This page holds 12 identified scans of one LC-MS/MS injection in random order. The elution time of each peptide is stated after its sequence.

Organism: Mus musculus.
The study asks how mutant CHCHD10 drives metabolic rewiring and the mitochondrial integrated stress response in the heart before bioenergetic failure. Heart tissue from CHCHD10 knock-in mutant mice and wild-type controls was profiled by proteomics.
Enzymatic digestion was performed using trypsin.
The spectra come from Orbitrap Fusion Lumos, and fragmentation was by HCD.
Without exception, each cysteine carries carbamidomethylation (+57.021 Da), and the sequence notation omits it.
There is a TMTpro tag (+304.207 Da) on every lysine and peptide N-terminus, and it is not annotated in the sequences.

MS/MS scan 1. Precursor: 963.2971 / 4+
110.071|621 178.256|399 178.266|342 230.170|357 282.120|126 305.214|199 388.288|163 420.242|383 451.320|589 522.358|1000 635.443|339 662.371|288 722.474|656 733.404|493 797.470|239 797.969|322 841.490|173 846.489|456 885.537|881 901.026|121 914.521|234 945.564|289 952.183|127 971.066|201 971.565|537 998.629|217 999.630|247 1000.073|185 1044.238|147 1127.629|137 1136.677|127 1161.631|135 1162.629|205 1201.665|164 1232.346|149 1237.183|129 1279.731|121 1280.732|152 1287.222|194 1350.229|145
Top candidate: DLEALVTDKSFIGQQFAVGSHIYSIAK, 0.99
Peak labels: 451.320: y1, 522.358: y2, 635.443: y3, 722.474: y4, 885.537: y5, 998.629: y6, 1279.731: y9, 420.242: b1, 662.371: b3, 733.404: b4, 846.489: b5, 945.564: b6, 1161.631: b8, 797.470: b9++, 914.521: b11++, 971.066: b12++, 1127.629: b15++, 282.120: internal GSH, 110.071: Imm-H, 305.214: tag ion, 797.969: b9++ isotope, 999.630: y6 isotope, 1280.732: y9 isotope
Eluted at 105.9 min

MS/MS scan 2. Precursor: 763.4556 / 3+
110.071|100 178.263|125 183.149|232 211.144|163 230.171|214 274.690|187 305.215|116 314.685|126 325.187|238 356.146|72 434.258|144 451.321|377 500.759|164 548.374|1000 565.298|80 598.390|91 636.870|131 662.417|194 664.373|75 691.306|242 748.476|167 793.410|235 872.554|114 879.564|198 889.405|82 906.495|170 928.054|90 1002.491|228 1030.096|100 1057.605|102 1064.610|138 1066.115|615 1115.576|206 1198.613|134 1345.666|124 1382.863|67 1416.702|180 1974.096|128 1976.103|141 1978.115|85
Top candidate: EMVELPLRHPALFK, 0.99
Peak labels: 451.321: y1, 598.390: y2, 879.564: y5, 1382.863: y9, 748.476: y10++, 928.054: y13++, 434.258: b1, 565.298: b2, 664.373: b3, 793.410: b4, 906.495: b5, 636.870: b8++, 110.071: Imm-H, 305.215: tag ion
Eluted at 70.3 min

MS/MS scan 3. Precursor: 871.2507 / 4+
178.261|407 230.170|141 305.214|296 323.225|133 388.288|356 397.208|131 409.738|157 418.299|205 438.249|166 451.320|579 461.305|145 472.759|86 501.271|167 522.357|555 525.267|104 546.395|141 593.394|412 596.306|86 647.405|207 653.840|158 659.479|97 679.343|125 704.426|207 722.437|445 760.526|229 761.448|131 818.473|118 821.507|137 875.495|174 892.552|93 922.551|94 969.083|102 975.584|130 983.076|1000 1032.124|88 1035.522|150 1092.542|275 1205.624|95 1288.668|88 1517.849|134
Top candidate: LTGAGGGGCGITLLKPGLEQATVEAAK, 0.99
Peak labels: 451.320: y1, 522.357: y2, 593.394: y3, 722.437: y4, 821.507: y5, 922.551: y6, 1517.849: y12, 975.584: y13++, 1032.124: y14++, 418.299: b1, 647.405: b4, 704.426: b5, 761.448: b6, 818.473: b7, 875.495: b8, 1035.522: b9, 1092.542: b10, 1205.624: b11, 983.076: b15++, 1288.668: b12-H2O, 397.208: internal PGLE, 525.267: internal PGLEQ, 546.395: internal LK, 596.306: internal PGLEQA, 659.479: internal LLK, 760.526: internal TLLK, 305.214: tag ion
Eluted at 83.0 min

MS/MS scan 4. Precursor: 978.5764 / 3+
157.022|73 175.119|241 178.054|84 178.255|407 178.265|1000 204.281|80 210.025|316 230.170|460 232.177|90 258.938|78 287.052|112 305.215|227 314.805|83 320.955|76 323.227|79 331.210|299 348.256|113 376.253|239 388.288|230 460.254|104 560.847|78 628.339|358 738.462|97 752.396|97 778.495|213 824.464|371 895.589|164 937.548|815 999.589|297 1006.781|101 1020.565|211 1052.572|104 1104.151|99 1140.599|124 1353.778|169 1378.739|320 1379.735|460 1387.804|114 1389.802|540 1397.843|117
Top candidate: ASKPMKPAASDLPVPAEGVR, 0.99
Peak labels: 175.119: y1, 331.210: y3, 460.254: y4, 628.339: y6, 824.464: y8, 937.548: y9, 1052.572: y10, 1378.739: y14, 376.253: b1, 895.589: b3, 778.495: b6++, 1104.151: b13++, 348.256: a1, 305.215: tag ion, 1379.735: y14 isotope
Eluted at 51.2 min

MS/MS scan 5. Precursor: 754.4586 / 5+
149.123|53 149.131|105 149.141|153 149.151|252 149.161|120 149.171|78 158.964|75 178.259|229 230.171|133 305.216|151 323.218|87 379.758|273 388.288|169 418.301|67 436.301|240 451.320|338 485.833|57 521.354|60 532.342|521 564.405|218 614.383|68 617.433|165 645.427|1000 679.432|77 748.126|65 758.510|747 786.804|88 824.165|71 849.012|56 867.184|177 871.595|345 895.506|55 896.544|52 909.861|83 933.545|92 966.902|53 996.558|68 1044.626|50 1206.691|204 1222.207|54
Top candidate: LNIIIVAEGAIDKNGKPITSEDIK, 0.99
Peak labels: 451.320: y1, 564.405: y2, 679.432: y3, 895.506: y5, 996.558: y6, 1206.691: y8, 748.126: y12+++, 824.165: y14+++, 909.861: y17+++, 933.545: y18+++, 418.301: b1, 532.342: b2, 645.427: b3, 758.510: b4, 871.595: b5, 617.433: a3, 305.216: tag ion
Eluted at 100.3 min

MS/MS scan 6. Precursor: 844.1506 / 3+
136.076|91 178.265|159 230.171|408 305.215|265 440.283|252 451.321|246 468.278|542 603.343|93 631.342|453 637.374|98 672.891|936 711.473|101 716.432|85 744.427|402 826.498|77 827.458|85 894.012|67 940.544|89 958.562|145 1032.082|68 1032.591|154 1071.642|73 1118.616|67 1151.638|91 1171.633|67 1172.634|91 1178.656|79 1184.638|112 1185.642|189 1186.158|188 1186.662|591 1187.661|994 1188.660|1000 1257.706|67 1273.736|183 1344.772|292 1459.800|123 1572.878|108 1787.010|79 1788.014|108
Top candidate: YYITIIDAPGHRDFIK, 0.99
Peak labels: 451.321: y1, 711.473: y3, 826.498: y4, 1273.736: y8, 637.374: y8++, 1344.772: y9, 672.891: y9++, 1459.800: y10, 1572.878: y11, 1787.010: y13, 894.012: y13++, 1032.082: y15++, 468.278: b1, 631.342: b2, 744.427: b3, 958.562: b5, 1071.642: b6, 1186.662: b7, 1257.706: b8, 827.458: b4-H2O, 940.544: b5-H2O, 440.283: a1, 603.343: a2, 716.432: a3, 136.076: Imm-Y, 305.215: tag ion, 1032.591: y15++ isotope, 1788.014: y13 isotope
Eluted at 72.7 min

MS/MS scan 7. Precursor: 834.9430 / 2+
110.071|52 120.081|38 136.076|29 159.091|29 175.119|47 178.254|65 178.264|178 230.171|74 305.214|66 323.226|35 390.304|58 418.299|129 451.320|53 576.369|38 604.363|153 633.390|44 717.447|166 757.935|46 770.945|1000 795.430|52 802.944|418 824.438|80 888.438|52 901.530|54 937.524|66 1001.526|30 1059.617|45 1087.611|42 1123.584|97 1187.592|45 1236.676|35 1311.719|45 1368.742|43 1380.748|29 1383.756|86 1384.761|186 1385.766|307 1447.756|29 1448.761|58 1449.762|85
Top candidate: LGELPSWIM[Oxidation]M[Oxidation]R, 0.99
Peak labels: 175.119: y1, 418.299: b1, 604.363: b3, 717.447: b4, 901.530: b6, 1087.611: b7, 888.438: y7-CH4SO, 1001.526: y8-CH4SO, 1187.592: y10-CH4SO, 390.304: a1, 576.369: a3, 1059.617: a7, 802.944: p-CH4SO++, 159.091: Imm-W, 305.214: tag ion
Eluted at 82.5 min

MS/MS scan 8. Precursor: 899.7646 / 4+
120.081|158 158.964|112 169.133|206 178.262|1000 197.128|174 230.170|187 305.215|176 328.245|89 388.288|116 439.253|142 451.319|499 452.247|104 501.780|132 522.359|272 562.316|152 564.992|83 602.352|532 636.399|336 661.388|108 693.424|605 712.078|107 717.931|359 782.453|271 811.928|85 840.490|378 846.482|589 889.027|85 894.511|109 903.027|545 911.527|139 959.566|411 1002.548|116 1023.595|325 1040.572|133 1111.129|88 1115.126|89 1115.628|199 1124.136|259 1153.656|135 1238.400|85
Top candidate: GAEVNQVKEQLLQSNPVLEAFGNAK, 0.99
Peak labels: 451.319: y1, 522.359: y2, 636.399: y3, 693.424: y4, 840.490: y5, 911.527: y6, 1040.572: y7, 1153.656: y8, 562.316: b3, 661.388: b4, 1002.548: b7, 717.931: b8++, 782.453: b9++, 846.482: b10++, 903.027: b11++, 959.566: b12++, 1023.595: b13++, 1124.136: b15++, 894.511: y6-NH3, 1115.126: b15-H2O++, 1115.628: b15-NH3++, 169.133: internal PV-CO, 197.128: internal PV, 439.253: internal PVLE, 120.081: Imm-F, 305.215: tag ion
Eluted at 105.3 min

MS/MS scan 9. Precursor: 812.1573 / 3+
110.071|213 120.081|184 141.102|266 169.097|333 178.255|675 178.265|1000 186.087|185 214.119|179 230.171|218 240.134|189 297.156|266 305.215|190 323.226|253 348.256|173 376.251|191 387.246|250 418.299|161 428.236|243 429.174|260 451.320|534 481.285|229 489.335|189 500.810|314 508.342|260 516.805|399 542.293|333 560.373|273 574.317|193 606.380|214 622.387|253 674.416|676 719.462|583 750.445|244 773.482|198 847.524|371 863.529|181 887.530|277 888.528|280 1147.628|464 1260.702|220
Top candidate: LSTIQNADLIVVIQNGK, 0.99
Peak labels: 451.320: y1, 508.342: y2, 622.387: y3, 750.445: y4, 863.529: y5, 418.299: b1, 606.380: b3, 719.462: b4, 847.524: b5, 1147.628: b8, 1260.702: b9, 429.174: internal QNAD, 305.215: tag ion
Eluted at 94.4 min

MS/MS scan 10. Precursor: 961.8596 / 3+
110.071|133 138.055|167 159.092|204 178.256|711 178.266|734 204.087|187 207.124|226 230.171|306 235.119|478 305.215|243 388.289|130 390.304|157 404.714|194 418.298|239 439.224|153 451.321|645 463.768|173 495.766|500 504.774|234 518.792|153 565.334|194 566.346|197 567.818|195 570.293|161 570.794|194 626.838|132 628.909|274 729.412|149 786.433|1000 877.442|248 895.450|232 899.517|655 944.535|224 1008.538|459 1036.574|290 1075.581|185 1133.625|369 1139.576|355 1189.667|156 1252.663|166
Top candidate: LM[Oxidation]NESLMLVTALNPHIGYDK, 0.99
Peak labels: 451.321: y1, 566.346: y2, 729.412: y3, 786.433: y4, 899.517: y5, 1036.574: y6, 518.792: y6++, 1133.625: y7, 418.298: b1, 565.334: b2, 895.450: b5, 1008.538: b6, 1139.576: b7, 1252.663: b8, 877.442: b5-H2O, 944.535: b6-CH4SO, 1075.581: b7-CH4SO, 390.304: a1, 207.124: internal PH-CO, 235.119: internal PH, 110.071: Imm-H, 305.215: tag ion
Eluted at 96.1 min

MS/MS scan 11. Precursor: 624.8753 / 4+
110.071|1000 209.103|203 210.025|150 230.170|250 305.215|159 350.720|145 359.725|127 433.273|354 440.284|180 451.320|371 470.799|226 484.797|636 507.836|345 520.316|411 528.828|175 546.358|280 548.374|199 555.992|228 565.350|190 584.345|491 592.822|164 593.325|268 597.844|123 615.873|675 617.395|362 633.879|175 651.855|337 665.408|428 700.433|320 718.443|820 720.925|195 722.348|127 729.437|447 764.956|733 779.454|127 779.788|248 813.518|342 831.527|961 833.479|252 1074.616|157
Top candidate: QIATLHAQVTDMKK, 0.99
Peak labels: 451.320: y1, 507.836: y3++, 565.350: y4++, 615.873: y5++, 665.408: y6++, 729.437: y7++, 764.956: y8++, 833.479: y9++, 555.992: y9+++, 433.273: b1, 546.358: b2, 617.395: b3, 718.443: b4, 831.527: b5, 484.797: b6++, 520.316: b7++, 584.345: b8++, 633.879: b9++, 720.925: y7-NH3++, 700.433: b4-H2O, 813.518: b5-H2O, 209.103: internal HA, 110.071: Imm-H, 305.215: tag ion
Eluted at 50.4 min

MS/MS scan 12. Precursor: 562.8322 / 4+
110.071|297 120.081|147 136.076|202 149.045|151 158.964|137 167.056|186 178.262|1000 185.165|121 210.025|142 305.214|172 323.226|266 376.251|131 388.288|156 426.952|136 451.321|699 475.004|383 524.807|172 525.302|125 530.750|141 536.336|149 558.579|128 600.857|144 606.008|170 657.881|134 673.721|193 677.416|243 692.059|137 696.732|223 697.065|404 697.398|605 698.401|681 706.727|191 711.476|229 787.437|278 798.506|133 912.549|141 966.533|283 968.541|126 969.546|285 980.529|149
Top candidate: RTIPWLENRTPEK, 0.99
Peak labels: 451.321: y1, 677.416: y3, 524.807: y6++, 787.437: y10++, 536.336: b6++, 600.857: b7++, 657.881: b8++, 558.579: p-NH3++++, 305.214: tag ion
Eluted at 50.9 min